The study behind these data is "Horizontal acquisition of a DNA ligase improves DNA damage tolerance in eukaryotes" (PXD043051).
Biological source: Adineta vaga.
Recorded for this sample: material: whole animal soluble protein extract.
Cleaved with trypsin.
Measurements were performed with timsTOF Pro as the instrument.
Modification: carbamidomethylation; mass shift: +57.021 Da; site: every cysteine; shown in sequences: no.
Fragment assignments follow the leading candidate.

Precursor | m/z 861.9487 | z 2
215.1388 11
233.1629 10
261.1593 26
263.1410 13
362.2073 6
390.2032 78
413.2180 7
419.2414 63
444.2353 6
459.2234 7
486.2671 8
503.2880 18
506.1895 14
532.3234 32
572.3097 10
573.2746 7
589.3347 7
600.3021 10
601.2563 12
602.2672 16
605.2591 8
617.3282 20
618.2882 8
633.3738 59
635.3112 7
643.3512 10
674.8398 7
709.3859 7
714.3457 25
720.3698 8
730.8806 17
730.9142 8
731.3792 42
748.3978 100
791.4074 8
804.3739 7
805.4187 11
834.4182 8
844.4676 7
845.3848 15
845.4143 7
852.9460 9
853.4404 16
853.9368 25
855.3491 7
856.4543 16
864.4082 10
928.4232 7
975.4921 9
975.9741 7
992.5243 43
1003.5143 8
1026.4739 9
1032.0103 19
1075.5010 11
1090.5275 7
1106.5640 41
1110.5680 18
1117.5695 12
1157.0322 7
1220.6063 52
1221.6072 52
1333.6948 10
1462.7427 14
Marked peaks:
ion	m/z
y2	263.1410
y3	419.2414
y4	532.3234
y5	633.3738
y6	748.3978
y8	992.5243
y9	1106.5640
y10	1220.6063
y11	1333.6948
y12	1462.7427
y13^2	805.4187
b2	261.1593
b3	390.2032
b4	503.2880
b5	617.3282
b6	731.3792
b8	975.4921
b9	1090.5275
b12^2	730.8806
y7-17	844.4676
b5-17	600.3021
b6-17	714.3457
b7-17	845.3848
a2	233.1629
a3	362.2073
a5	589.3347
p-18^2	852.9460
p-17^2	853.4404
TI internal	215.1388
DTIR internal	486.2671
p-17^2 M+1	853.9368
y10 M+1	1221.6072
ID: IFELNNMLDTIRPF
Probability correct: 99%
Calculated monoisotopic mass: 1721.8811 Da; Intensity explained: 74%; Backbone bonds with an ion: 11 of 13; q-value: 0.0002; Precursor neutral mass: 1721.883 Da; Termini: one end was not made by the enzyme; Residues the ladder does not order: M7-L8, P13-F14